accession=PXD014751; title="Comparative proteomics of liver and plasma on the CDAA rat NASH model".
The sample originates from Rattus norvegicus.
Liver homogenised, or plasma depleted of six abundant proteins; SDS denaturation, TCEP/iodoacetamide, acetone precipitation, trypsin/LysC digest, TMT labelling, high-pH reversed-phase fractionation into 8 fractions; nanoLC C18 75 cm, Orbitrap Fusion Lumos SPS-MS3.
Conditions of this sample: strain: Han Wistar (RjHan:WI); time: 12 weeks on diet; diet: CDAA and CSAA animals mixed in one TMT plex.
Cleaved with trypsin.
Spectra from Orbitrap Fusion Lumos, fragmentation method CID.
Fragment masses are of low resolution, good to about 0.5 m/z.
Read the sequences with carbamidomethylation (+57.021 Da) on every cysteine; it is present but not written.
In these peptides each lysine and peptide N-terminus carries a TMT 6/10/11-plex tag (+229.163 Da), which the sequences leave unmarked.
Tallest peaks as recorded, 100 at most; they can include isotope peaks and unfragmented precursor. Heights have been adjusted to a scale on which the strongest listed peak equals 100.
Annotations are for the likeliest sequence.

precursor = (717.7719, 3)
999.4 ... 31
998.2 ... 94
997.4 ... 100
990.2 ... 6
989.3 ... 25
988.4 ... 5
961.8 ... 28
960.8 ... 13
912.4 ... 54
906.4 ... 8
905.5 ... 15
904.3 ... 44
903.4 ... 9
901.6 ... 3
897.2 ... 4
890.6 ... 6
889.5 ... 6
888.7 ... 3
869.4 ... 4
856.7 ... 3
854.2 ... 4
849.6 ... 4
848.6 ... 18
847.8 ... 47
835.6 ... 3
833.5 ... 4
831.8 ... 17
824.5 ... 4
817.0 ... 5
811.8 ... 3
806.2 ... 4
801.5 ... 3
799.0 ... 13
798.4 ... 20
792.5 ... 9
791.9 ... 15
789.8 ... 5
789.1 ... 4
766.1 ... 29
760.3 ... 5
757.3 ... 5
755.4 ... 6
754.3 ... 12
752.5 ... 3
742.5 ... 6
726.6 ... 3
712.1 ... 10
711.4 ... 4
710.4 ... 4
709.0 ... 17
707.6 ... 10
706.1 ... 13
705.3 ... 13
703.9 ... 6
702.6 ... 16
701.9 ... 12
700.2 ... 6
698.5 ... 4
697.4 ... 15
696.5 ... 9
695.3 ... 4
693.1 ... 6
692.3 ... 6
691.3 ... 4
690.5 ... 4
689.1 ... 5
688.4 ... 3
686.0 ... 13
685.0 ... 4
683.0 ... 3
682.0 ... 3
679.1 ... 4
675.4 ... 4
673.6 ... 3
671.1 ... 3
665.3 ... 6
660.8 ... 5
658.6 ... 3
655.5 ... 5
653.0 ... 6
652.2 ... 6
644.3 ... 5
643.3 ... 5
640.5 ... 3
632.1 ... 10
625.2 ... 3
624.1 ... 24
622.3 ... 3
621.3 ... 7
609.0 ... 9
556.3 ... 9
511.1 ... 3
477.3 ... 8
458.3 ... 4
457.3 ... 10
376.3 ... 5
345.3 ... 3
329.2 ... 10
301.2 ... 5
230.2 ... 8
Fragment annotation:
- 345.3: y3 +LGR
- 621.3: y5 +YI
- 632.1: y9++
- 705.3: y10++ +F
- 798.4: y12++ +SV
- 912.4: y14++ +QV
- 329.2: b1 +V
- 457.3: b2 +Q
- 556.3: b3 +V
- 742.5: b5 +SV
- 889.5: b6 +F
- 624.1: b7++ +K
- 766.1: b10++ +GQV
- 847.8: b11++ +Y
- 904.3: b12++ +I
- 960.8: b13++ +L
- 989.3: b14++ +G
- 707.6: b9-H2O++
- 301.2: a1
- 712.1: parent-H2O+++
- 622.3: y5 isotope
Peptide call: VQVSVFKGQVYILGR, almost certain
Mods: only the fixed ones | Chemical formula: C95[13C]8H169N23[15N]2O24 | Precursor mass error: -2.0 ppm | Intensity explained: 33% | Cleavages seen: 11 of 14 | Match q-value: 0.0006 | Protein match: Argininosuccinate synthase (Ass1, P09034) | Position in protein: 349-363